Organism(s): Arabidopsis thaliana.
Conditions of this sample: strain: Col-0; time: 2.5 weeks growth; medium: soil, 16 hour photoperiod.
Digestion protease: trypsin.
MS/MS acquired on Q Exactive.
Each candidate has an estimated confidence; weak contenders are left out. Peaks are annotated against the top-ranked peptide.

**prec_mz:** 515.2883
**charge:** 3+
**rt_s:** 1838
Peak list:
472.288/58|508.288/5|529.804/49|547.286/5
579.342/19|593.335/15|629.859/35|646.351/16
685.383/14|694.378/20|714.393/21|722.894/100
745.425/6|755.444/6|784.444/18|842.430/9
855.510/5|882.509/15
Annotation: [(472.288, "y8²⁺"), (529.804, "y9²⁺ +D"), (579.342, "y10²⁺ +V"), (629.859, "y11²⁺ +T"), (694.378, "y12²⁺ +E"), (722.894, "y13²⁺ +G"), (685.383, "b13²⁺"), (714.393, "y6-NH3")]
Match: VGETVDLVGLRETR [near certain, 99%]
PTMs: none | Elemental formula: C65H114N20O23 | Monoisotopic mass: 1542.8366 Da | Error: +4.2 ppm | Explained intensity: 76% | Residues whose order the peaks leave open: L7-T13